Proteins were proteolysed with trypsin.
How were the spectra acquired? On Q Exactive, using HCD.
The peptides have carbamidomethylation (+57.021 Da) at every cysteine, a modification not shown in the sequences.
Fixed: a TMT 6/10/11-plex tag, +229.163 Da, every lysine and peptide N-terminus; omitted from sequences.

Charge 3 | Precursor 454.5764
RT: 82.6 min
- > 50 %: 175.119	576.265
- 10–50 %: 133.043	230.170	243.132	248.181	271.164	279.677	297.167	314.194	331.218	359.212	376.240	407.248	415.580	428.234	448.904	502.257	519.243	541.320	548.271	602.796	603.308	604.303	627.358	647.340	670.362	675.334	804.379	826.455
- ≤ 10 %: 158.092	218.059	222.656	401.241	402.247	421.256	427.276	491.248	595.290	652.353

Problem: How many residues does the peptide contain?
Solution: It contains 9 residues.

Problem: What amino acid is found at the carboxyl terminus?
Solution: Arginine, i.e. R.

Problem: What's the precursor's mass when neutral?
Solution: 1360.707 Da, from (m/z − 1.00728) × 3.

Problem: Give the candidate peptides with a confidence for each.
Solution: ECGVENIRR - 0.99

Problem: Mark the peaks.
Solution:
b3 576.27
y1 175.12
y5-NH3 670.36
b2 519.24
y4++ 279.68
b4 675.33
a4 647.34
intact tag 230.17
y4-NH3 541.32
b1 359.21
a3 548.27
b5 804.38
y8++ 502.26
y7-NH3 826.46
y2-NH3 314.19
imm. C(cam) 133.04
y4-NH3++ 271.16
parent-NH3+++ 448.90
y2 331.22
y3++ 222.66
a2 491.25
y1-NH3 158.09
internal CG 218.06
y3-NH3 427.28

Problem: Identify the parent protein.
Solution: Ferrochelatase, mitochondrial (FECH, P22830), residues 359 to 367.

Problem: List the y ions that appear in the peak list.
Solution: y1, y2, y3, y4 and y8.

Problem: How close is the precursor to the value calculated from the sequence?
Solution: The calculated m/z comes out at 454.5768, for an error of -0.8 ppm.

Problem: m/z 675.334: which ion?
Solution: The peak at m/z 675.334 is assigned to b4, which represents the first 4 residues (ECGV), charge 1+.